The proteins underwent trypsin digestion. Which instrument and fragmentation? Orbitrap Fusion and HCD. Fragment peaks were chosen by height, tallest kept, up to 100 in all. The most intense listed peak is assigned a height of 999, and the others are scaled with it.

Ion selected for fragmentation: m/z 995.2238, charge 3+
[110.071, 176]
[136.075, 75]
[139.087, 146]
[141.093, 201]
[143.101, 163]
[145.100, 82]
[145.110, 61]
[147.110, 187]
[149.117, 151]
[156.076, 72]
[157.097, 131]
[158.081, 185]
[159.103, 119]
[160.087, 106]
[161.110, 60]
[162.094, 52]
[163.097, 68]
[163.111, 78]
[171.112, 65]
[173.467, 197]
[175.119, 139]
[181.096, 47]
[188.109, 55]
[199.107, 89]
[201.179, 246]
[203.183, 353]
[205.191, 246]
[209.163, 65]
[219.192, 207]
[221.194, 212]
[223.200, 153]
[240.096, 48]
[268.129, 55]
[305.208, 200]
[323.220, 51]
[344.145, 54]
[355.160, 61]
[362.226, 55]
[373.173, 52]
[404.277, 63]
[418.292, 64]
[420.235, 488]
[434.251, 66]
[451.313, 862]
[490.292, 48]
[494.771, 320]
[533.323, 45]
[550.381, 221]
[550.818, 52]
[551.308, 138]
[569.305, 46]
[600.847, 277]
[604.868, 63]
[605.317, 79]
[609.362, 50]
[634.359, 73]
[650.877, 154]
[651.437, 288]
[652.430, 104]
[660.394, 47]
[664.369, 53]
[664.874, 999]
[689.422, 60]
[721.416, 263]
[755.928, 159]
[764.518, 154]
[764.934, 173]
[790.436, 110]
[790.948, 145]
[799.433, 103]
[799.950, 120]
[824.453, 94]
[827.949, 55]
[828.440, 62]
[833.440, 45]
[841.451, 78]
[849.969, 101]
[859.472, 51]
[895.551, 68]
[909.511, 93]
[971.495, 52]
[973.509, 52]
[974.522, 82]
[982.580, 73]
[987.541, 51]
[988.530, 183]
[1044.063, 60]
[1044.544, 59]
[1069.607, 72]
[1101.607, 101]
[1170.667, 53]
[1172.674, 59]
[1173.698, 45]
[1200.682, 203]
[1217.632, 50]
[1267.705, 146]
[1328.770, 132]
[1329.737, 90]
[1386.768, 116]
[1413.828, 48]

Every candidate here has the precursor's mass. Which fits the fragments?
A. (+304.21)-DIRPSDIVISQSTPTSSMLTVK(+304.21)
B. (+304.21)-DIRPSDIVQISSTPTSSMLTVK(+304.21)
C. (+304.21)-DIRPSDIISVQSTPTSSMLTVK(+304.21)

Candidate B. Per candidate, the matched b and y ions number 21 for A, 24 for B and 19 for C.

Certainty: 0.99
Assignments:
m/z 664.874: b9²⁺
m/z 451.313: y1
m/z 420.235: b1
m/z 494.771: b6²⁺
m/z 651.437: y3
m/z 600.847: b8²⁺
m/z 721.416: b10²⁺
m/z 550.381: y2
m/z 1200.682: b8
m/z 305.208: tag ion
m/z 988.530: b6
m/z 764.934: b11²⁺
m/z 755.928: b11-H2O²⁺
m/z 764.518: y4
m/z 1267.705: y9
m/z 551.308: b7²⁺
m/z 1328.770: b9
m/z 799.950: b12-NH3²⁺
m/z 799.433: b12-H2O²⁺
m/z 849.969: b13-H2O²⁺
m/z 1101.607: b7
m/z 199.107: internal-TP
m/z 982.580: y6
m/z 634.359: y9²⁺
m/z 1069.607: y7
m/z 895.551: y5
m/z 171.112: internal-TP-CO
m/z 689.422: b3
m/z 1170.667: y8
m/z 971.495: b6-NH3
m/z 1217.632: b20²⁺
m/z 181.096: internal-TP-H2O
m/z 533.323: b2